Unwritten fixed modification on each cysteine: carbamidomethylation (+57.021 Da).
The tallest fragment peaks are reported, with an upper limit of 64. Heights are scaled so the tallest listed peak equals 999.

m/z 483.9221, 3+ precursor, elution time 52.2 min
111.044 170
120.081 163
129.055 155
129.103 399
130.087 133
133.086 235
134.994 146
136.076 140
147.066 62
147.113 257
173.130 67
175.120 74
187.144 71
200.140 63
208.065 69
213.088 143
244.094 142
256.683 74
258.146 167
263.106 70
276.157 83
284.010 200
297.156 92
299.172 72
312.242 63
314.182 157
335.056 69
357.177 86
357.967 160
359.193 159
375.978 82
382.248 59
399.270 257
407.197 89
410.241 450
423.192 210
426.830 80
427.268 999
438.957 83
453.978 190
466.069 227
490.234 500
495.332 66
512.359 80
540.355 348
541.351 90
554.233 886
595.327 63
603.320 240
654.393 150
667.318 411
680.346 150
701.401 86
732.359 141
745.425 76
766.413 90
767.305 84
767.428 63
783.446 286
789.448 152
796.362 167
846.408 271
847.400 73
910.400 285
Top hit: KANLINELMM[Oxidation]EK [0.70]; else KANLINELM[Oxidation]MEK [0.30]
Protein match: Protein phosphatase 1E (PPM1E, Q8WY54)
Protein positions: 599-610
Species: Homo sapiens
Matched peaks (top candidate): y1-H2O (129.10), y1-NH3 (130.09), y1 (147.11), b2 (200.14), internal-NE (244.09), y2-H2O (258.15), y2 (276.16), b3-NH3 (297.16), internal-ANL (299.17), b3 (314.18), internal-INE (357.18), y3-CH4SO (359.19), a4 (399.27), b4-NH3 (410.24), y3 (423.19), b4 (427.27), y4-CH4SO (490.23), a5 (512.36), b5 (540.36), y4 (554.23), y5-CH4SO (603.32), b6 (654.39), y5 (667.32), y6-CH4SO (732.36), b7-NH3 (766.41), b7 (783.45), y6 (796.36), y7-CH4SO (846.41), y7 (910.40)

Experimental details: The sample material stems from Homo sapiens. enzyme=trypsin. Precursor fragmentation: HCD.